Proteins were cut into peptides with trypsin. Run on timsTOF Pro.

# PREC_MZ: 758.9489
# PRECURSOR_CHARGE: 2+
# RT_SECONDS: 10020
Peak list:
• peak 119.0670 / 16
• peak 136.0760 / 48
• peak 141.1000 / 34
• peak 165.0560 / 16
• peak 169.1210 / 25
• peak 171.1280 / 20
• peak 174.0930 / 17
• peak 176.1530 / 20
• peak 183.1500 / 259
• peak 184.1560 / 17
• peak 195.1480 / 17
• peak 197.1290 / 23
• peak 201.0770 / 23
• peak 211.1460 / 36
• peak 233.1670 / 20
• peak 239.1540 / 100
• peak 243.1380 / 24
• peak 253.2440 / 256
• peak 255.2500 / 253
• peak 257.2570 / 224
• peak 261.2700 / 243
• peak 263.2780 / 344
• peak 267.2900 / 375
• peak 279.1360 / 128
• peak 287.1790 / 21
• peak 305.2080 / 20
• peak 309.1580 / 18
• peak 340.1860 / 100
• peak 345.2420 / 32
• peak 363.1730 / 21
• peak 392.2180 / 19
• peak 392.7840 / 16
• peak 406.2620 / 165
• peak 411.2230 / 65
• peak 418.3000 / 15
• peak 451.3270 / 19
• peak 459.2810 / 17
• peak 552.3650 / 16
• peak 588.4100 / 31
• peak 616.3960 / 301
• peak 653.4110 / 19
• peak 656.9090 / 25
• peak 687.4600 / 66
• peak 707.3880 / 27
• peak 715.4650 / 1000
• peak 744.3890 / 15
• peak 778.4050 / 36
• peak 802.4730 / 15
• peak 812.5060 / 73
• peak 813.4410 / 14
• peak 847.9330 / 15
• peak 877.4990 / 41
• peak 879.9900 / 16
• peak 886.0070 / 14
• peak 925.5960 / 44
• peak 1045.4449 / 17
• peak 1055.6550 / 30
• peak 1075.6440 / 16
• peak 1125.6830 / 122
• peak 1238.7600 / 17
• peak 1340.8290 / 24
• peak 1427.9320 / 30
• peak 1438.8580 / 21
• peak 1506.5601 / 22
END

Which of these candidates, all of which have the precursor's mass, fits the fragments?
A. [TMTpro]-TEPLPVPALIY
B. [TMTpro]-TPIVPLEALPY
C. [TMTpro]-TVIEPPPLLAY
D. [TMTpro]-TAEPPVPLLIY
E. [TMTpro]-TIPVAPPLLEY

B = [TMTpro]-TPIVPLEALPY.

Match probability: 0.99
Ions assigned:
- 136.0760: Y immonium
- 279.1360: y2
- 340.1860: int PLE
- 392.2180: y3
- 406.2620: b1
- 411.2230: int PLEA
- 588.4100: a3
- 616.3960: b3
- 715.4650: b4
- 812.5060: b5
- 925.5960: b6
- 1125.6830: b8
- 1238.7600: b9